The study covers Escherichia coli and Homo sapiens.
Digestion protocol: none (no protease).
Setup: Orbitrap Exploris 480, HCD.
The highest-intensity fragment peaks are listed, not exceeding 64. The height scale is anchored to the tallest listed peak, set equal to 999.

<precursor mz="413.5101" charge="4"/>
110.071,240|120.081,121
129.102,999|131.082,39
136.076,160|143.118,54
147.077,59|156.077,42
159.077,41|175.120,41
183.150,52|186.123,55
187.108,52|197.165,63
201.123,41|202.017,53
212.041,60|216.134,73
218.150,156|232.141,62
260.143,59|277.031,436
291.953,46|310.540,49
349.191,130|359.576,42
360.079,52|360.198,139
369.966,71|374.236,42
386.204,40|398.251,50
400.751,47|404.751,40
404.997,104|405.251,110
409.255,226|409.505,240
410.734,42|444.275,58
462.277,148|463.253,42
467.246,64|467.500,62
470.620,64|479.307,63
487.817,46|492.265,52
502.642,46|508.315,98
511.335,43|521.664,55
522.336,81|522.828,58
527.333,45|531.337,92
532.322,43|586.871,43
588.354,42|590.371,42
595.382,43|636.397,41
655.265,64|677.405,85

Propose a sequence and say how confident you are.
KIKRHTPLSKLMKA
ID confidence: firm, 99%

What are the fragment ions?
ion	m/z
precursor-NH3⁴⁺ iso1	409.51
imm(H)	110.07
precursor-NH3⁴⁺	409.26
y(2)	218.15
y(4)	462.28
y(3)	349.19
y(13)³⁺	508.32
b(9)²⁺	531.34
y(6)	677.41
y(12)³⁺	470.62
b(8)-NH3²⁺	479.31
y(8)²⁺	444.28
b(8)²⁺	487.82
b(10)²⁺	595.38
b(10)-NH3²⁺	586.87
y(5)	590.37
b(6)-NH3²⁺	374.24
y(2)-NH3	201.12

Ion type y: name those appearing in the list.
y2, y3, y4, y5, y6, y8, y12 and y13.

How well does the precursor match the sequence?
Compared with the calculated m/z (413.5105), the error amounts to -0.9 ppm.